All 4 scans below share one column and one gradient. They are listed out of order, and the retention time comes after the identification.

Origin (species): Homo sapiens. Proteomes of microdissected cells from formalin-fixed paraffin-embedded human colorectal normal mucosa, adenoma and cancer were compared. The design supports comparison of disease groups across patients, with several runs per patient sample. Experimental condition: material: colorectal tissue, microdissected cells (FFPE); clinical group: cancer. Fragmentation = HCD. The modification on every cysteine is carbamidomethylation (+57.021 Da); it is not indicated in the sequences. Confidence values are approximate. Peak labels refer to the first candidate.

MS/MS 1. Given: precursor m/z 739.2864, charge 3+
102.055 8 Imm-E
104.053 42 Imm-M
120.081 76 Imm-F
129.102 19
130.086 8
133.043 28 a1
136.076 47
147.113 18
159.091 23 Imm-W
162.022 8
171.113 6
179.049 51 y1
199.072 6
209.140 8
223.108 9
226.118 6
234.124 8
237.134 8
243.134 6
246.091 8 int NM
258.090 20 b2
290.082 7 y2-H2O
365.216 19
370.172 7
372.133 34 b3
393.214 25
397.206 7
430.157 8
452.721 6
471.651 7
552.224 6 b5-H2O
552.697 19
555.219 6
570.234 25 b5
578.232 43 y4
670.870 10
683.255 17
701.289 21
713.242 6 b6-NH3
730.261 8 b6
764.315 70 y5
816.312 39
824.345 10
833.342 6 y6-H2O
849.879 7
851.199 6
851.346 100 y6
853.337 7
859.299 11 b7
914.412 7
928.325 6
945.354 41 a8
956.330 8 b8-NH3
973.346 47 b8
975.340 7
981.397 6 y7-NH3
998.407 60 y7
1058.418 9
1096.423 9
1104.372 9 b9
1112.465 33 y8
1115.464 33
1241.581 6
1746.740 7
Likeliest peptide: CPNPTCENMNFSWRNEC
P(correct): 99%
Lower-ranked matches: nothing close
RT: 124.1 min

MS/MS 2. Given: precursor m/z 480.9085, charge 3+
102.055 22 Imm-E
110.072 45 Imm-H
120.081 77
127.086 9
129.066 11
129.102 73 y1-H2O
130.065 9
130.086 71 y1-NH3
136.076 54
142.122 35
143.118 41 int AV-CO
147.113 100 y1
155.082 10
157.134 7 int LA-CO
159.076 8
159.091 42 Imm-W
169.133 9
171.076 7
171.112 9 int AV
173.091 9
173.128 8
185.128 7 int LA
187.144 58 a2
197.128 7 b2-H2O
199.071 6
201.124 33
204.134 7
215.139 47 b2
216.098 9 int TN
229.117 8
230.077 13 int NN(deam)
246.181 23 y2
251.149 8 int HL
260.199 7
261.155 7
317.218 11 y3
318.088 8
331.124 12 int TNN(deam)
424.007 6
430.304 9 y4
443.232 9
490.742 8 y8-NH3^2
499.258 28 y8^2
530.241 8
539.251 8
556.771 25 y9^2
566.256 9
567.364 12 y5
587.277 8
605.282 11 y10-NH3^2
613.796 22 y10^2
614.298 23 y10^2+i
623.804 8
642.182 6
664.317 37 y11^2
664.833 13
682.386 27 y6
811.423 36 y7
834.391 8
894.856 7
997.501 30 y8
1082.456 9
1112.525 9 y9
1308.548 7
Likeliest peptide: LTNN(deam)WEDHLAVK
P(correct): 95%
Lower-ranked matches: nothing close
RT: 108.8 min

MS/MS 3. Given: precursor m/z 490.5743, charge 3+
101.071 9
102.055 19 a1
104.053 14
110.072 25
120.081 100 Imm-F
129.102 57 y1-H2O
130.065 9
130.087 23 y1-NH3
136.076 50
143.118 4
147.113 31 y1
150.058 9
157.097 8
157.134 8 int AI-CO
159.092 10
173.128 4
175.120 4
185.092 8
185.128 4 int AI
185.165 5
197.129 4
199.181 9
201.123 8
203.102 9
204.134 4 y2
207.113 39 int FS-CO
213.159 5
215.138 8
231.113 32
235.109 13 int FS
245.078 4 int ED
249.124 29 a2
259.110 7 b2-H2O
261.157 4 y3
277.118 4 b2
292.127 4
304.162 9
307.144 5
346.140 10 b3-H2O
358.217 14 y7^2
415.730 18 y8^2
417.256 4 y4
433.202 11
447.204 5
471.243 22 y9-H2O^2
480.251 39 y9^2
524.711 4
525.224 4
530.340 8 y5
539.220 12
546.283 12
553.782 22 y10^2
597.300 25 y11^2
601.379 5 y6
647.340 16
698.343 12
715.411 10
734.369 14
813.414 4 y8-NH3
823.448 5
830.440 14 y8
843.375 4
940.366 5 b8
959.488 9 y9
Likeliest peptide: EFSFEDNAIRGGK
P(correct): 99%
Lower-ranked matches: nothing close
RT: 102.1 min

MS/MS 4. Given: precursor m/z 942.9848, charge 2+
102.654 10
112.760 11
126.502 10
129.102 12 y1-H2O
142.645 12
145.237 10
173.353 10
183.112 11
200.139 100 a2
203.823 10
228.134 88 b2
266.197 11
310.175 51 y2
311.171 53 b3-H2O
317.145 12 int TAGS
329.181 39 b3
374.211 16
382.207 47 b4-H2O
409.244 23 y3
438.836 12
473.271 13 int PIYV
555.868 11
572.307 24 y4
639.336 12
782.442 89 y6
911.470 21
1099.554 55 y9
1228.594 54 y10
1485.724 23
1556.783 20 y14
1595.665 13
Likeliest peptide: NLTAGSLESTEPIYVYK
P(correct): 99%
Lower-ranked matches: nothing close
RT: 147.1 min